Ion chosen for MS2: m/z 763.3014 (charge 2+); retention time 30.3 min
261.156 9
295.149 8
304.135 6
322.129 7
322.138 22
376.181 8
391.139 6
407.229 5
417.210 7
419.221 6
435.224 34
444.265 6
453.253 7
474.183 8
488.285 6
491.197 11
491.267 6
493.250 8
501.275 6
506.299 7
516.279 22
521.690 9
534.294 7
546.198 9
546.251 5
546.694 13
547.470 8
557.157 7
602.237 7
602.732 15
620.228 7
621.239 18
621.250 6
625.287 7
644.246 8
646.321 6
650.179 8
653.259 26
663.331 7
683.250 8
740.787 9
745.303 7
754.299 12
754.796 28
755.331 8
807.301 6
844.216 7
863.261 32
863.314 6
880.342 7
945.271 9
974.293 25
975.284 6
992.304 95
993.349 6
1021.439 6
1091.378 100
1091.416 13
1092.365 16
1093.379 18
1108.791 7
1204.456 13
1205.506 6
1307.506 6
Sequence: GYTLVEY(+79.97)ETY(+79.97)K, 0.99
Modifications: phosphorylation on Y7 and phosphorylation on Y10
Elemental formula: C64H94N12O27P2
Error: +3.7 ppm
Share of listed intensity explained: 60%
Cleavages seen: 7 of 10
Protein match: RNA-binding protein 8A (RBM8A, Q9Y5S9)
Residues: 115-125
Measured neutral mass: 1524.588 Da
Assignments:
b3: 322.138
a4: 407.229
b4-H2O: 417.210
b4: 435.224
y3: 491.197
a5: 506.299
b5-H2O: 516.279
b5: 534.294
y7(2+): 546.198
y8(2+): 602.732
y4: 620.228
y9-H2O(2+): 644.246
y9(2+): 653.259
b6: 663.331
p-H2O(2+): 754.299
p-NH3(2+): 754.796
y5: 863.261
y6-H2O: 974.293
y6-NH3: 975.284
y6: 992.304
y7: 1091.378
y8: 1204.456

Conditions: Organism: Homo sapiens. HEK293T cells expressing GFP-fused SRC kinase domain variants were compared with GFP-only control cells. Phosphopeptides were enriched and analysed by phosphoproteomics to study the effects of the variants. The sample: strain: HEK293T; material: cell lysate; extract: TiO2 phosphopeptide enrichment. Protease for the digest: trypsin.